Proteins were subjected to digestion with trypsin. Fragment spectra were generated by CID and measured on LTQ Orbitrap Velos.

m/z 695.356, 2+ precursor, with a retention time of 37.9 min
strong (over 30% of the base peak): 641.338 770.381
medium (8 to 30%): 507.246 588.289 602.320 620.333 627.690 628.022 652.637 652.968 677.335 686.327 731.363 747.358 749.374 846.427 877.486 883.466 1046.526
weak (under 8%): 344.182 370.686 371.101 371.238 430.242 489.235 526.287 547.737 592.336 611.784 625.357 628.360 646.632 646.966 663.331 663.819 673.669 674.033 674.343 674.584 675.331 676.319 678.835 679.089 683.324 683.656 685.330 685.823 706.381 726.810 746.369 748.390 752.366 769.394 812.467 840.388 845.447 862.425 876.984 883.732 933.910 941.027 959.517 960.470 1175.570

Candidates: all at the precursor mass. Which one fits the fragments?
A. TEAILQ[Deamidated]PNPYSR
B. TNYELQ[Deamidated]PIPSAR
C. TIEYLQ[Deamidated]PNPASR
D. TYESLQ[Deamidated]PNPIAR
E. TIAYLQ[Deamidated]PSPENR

C
Matched b and y fragment ions: 0 for A, 2 for B, 13 for C, 0 for D and 2 for E.

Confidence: 0.99
Peak identities:
b3	344.182
y4	430.242
b4-H2O	489.235
b4	507.246
y10++	588.289
a5	592.336
b5-H2O	602.320
b5	620.333
y6	641.338
b6-H2O	731.363
b6	749.374
y7-H2O	752.366
y7	770.381
b7	846.427
y8	883.466
b8	960.470
y9	1046.526
y10	1175.570